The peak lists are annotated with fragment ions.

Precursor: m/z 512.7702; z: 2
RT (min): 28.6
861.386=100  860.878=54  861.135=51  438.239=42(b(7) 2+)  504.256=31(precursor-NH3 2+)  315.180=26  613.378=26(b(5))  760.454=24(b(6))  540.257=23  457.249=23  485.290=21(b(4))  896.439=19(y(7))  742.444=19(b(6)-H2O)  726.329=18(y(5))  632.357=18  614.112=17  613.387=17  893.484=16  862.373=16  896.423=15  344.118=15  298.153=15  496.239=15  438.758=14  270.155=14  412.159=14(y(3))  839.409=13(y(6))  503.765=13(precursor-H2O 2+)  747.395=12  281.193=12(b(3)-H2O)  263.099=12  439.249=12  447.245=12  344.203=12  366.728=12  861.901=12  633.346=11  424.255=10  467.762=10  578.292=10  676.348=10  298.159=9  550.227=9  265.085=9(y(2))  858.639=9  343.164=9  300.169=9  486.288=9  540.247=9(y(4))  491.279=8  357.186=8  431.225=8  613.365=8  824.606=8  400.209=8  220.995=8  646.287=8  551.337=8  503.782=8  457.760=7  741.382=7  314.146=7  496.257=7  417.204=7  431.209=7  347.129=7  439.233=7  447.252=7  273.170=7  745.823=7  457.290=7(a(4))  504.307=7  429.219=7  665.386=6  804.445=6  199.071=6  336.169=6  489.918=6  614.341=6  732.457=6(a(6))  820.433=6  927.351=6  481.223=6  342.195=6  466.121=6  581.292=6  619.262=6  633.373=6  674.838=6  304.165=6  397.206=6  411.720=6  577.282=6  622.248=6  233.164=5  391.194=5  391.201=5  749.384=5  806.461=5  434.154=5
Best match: KGLWKFDM
Reliability: almost certain, 99%
Modifications: none
Elemental formula: C49H73N11O11S
Theoretical neutral mass: 1023.5212 Da
Matched intensity: 23%
Bond coverage: 7 of 7
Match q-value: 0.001
Measured neutral mass: 1023.526 Da
Residues whose order the peaks leave open: none

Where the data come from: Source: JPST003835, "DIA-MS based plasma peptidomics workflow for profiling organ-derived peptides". organism=Mus musculus. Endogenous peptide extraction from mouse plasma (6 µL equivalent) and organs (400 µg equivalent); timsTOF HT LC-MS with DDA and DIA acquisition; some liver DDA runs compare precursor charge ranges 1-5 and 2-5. The sample: material: plasma; extract: endogenous peptide extract. These are peptides measured without any protease digest. The mass spectrometer used for acquisition was timsTOF HT.